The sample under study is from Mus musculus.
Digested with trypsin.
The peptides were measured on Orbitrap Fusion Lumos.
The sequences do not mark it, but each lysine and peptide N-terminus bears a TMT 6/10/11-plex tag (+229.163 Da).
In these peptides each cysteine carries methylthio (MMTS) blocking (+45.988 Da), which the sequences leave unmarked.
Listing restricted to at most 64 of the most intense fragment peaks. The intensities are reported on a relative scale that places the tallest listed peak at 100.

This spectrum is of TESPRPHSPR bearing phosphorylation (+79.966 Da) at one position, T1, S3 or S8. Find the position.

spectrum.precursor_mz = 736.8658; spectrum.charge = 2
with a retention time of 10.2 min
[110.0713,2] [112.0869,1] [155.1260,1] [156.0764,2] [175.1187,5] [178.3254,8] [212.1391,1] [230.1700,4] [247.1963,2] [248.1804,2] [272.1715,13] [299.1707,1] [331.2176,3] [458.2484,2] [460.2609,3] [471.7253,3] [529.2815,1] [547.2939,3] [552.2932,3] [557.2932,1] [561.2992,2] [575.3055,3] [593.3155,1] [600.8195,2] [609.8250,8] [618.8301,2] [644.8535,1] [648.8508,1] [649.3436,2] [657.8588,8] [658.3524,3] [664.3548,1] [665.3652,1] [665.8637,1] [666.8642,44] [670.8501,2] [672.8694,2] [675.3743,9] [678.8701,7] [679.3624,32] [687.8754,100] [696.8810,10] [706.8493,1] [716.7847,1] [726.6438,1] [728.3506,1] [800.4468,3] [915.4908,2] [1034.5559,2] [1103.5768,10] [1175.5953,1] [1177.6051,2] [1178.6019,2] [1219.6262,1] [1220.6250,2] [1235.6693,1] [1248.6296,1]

The assignment to S8 agrees with b3 at 547.2939, b5 at 800.4468 and b7 at 1034.5559, while the assignment to S3 does not. The evidence from b1 at 331.2176, b2 at 460.2609 and b5 at 800.4468 fits S8 and not T1. The site of modification is S8; the peptide is TESPRPHS(ph)PR.

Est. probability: 0.99
Peak labels:
imm(H) 110.0713
imm(R-17) 112.0869
y1 175.1187
cleaved tag 230.1700
y2 272.1715
b1 331.2176
y8-98^2+ 458.2484
b2 460.2609
b3-18 529.2815
b3 547.2939
b8-98^2+ 552.2932
y5-98 575.3055
b9-98^2+ 600.8195
precursor-98^2+ 687.8754
precursor-17^2+ 728.3506
b5 800.4468
y8-98 915.4908
b7 1034.5559
b8-98 1103.5768